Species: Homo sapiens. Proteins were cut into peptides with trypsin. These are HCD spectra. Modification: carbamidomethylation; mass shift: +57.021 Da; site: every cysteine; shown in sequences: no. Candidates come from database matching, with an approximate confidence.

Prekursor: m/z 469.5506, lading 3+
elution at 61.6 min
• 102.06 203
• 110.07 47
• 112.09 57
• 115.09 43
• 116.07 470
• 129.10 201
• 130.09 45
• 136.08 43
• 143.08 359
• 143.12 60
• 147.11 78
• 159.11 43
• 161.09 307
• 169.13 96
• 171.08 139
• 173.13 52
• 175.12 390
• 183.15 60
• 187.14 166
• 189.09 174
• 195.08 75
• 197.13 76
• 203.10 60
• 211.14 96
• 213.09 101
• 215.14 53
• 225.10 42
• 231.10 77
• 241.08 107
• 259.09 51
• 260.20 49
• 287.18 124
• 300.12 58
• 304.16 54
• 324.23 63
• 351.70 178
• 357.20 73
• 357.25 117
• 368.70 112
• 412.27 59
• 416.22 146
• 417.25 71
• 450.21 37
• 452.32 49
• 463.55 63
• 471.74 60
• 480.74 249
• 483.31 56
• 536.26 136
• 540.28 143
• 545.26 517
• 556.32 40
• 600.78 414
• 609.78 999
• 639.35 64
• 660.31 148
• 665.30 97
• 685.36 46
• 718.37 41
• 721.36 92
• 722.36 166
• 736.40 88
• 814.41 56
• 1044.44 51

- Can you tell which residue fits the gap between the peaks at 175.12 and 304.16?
  Difference 129.04, in line with glutamate (E) (residue mass 129.04).

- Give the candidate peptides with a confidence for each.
  #1 STEEEEERLER | 99%

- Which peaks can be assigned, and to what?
  102.06 → imm(E)
112.09 → imm(R-NH3)
161.09 → a2+
171.08 → b2-H2O+
175.12 → y1+
189.09 → b2+
203.10 → int TE-CO
213.09 → int TE-H2O
231.10 → int TE
241.08 → int EE-H2O
259.09 → int EE
287.18 → y4++
300.12 → b3-H2O+
304.16 → y2+
351.70 → y5++
416.22 → y6++
417.25 → y3+
463.55 → parent-H2O+++
471.74 → y7-H2O++
480.74 → y7++
536.26 → y8-H2O++
545.26 → y8++
556.32 → y4-NH3+
600.78 → y9-H2O++
609.78 → y9++
660.31 → y10++
685.36 → y5-NH3+
814.41 → y6-NH3+

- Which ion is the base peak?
  What appears at m/z 609.78 is y9++, namely the last 9 residues (EEEEERLER), charge 2+.

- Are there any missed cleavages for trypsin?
  The count is 1, after R8.